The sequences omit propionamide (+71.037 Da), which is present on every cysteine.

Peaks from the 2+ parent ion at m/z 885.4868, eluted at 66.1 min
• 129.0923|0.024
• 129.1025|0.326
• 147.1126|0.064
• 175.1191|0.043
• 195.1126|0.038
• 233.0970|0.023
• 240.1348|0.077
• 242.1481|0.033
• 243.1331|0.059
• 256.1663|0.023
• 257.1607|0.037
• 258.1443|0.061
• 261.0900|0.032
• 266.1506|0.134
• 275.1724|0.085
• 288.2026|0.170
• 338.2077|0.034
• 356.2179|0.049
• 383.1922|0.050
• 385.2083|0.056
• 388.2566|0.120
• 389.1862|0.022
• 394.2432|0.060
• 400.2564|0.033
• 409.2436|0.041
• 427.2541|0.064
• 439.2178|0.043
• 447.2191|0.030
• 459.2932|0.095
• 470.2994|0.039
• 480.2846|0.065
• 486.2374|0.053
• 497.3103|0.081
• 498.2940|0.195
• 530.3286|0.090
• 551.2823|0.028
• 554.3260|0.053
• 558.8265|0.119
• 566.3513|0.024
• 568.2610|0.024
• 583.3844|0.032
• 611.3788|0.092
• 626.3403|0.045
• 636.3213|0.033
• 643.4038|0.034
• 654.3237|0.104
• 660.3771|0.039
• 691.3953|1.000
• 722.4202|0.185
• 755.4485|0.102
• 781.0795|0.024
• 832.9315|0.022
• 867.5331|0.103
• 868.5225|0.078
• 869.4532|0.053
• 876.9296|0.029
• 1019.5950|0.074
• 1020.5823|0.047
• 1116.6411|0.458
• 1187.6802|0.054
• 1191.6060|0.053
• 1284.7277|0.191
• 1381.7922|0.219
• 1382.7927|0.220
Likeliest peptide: MEKPPAPPSLPAGPPGVK
Estimated confidence: 0.99
Modified residues: none
Elemental formula: C81H132N20O22S
Error: +2.5 ppm
Backbone bonds with an ion: 11 of 17
Protein's organism: Homo sapiens
Neutral mass: 1768.959 Da
Peak assignments:
* 691.3953 = y15++
* 1116.6411 = y12
* 129.1025 = y1-H2O
* 1382.7927 = y15 isotope
* 1381.7922 = y15
* 1284.7277 = y14
* 722.4202 = y8
* 266.1506 = PPA internal
* 558.8265 = y12++
* 654.3237 = b6
* 755.4485 = y16++
* 497.3103 = y5
* 240.1348 = EK-H2O internal
* 1019.5950 = y11
* 480.2846 = y5-NH3
* 147.1126 = y1
* 258.1443 = EK internal
* 394.2432 = KPPA internal
* 1187.6802 = y13
* 486.2374 = b4
* 554.3260 = y6
* 195.1126 = PP internal
* 636.3213 = b6-H2O
* 400.2564 = y4
* 261.0900 = b2
* 233.0970 = a2
* 389.1862 = b3

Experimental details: Organism(s): Homo sapiens. Proteins were subjected to digestion with trypsin. Setup: Q Exactive HF, HCD.